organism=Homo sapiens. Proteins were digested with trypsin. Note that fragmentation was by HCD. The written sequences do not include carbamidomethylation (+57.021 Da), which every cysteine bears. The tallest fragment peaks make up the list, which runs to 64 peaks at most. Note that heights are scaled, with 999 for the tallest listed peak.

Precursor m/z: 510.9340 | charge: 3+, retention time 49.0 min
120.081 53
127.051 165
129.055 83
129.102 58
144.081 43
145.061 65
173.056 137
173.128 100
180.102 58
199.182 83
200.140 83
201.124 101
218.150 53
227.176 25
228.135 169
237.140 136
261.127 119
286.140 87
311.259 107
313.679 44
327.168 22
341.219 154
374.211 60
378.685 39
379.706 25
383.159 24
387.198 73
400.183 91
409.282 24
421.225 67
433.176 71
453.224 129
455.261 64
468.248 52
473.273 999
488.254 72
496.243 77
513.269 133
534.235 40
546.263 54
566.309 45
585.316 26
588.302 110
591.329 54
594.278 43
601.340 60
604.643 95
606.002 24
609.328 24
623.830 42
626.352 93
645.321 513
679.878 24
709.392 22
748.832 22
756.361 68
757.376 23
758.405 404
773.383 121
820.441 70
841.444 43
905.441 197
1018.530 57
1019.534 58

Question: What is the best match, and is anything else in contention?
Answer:
1. GDINLLM(ox)LGDPGTAK [confident]

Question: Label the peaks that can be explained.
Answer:
  218.150 y2 +AK
  473.273 y5 +PGT
  237.140 y5++
  588.302 y6 +D
  645.321 y7 +G
  758.405 y8 +L
  379.706 y8++
  905.441 y9 +M(ox)
  453.224 y9++
  1018.530 y10 +L
  566.309 y11++ +L
  679.878 y13++ +IN
  173.056 b2 +GD
  286.140 b3 +I
  400.183 b4 +N
  513.269 b5 +L
  626.352 b6 +L
  773.383 b7 +M(ox)
  129.102 y1-H2O
  200.140 y2-H2O
  201.124 y2-NH3
  180.102 y4-NH3++
  455.261 y5-H2O
  228.135 y5-H2O++
  841.444 y9-CH4SO
  421.225 y9-CH4SO++
  383.159 b4-NH3
  496.243 b5-NH3
  609.328 b6-NH3
  709.392 b7-CH4SO
  756.361 b7-NH3
  145.061 a2
  199.182 internal LL-CO
  227.176 internal LL
  261.127 internal LM(ox)
  327.168 internal PGTA
  341.219 internal INL
  374.211 internal LLM(ox)
  433.176 internal M(ox)LGD
  488.254 internal NLLM(ox)
  1019.534 y10 isotope

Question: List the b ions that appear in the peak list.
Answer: b2, b3, b4, b5, b6 and b7.

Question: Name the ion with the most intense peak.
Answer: That peak, m/z 473.273, is y5: the last 5 residues (PGTAK), charge 1+.

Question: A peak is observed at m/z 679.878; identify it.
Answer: The m/z 679.878 peak is y13++, meaning the last 13 residues (INLLMLGDPGTAK), charge 2+.

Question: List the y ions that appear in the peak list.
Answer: y2, y5, y6, y7, y8, y9, y10, y11 and y13.